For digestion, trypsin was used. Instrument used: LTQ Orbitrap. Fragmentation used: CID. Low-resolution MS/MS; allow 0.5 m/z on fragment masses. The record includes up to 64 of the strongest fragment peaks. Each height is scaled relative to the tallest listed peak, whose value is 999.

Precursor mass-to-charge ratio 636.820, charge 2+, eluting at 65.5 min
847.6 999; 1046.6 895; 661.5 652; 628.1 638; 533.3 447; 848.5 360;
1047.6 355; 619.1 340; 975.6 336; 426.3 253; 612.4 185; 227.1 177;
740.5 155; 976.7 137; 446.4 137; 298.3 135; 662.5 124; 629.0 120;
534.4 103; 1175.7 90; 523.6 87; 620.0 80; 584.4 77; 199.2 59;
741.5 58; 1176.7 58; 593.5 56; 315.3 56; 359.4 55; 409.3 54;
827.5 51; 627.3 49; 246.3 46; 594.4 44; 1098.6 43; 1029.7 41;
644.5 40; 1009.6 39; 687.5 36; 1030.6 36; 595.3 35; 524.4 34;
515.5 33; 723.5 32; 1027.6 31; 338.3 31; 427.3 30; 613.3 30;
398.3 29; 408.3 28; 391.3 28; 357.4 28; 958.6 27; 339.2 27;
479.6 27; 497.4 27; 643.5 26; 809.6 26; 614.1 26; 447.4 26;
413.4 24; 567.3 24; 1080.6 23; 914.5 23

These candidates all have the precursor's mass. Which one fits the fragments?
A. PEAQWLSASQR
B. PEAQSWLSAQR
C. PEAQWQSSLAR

PEAQWQSSLAR, choice C. Matched b and y fragment ions: 11 for A, 9 for B and 19 for C.

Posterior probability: 99%
Ions assigned: 246.3 -> y2+ | 359.4 -> y3+ | 446.4 -> y4+ | 533.3 -> y5+ | 661.5 -> y6+ | 847.6 -> y7+ | 975.6 -> y8+ | 1046.6 -> y9+ | 1175.7 -> y10+ | 227.1 -> b2+ | 298.3 -> b3+ | 426.3 -> b4+ | 612.4 -> b5+ | 740.5 -> b6+ | 827.5 -> b7+ | 914.5 -> b8+ | 1027.6 -> b9+ | 1098.6 -> b10+ | 644.5 -> y6-NH3+ | 958.6 -> y8-NH3+ | 1029.7 -> y9-NH3+ | 408.3 -> b4-H2O+ | 409.3 -> b4-NH3+ | 1009.6 -> b9-H2O+ | 1080.6 -> b10-H2O+ | 199.2 -> a2+ | 398.3 -> a4+ | 584.4 -> a5+ | 628.1 -> precursor-H2O++ | 427.3 -> b4+ iso1 | 447.4 -> y4+ iso1 | 534.4 -> y5+ iso1 | 613.3 -> b5+ iso1 | 662.5 -> y6+ iso1 | 741.5 -> b6+ iso1 | 848.5 -> y7+ iso1 | 976.7 -> y8+ iso1 | 1047.6 -> y9+ iso1 | 1176.7 -> y10+ iso1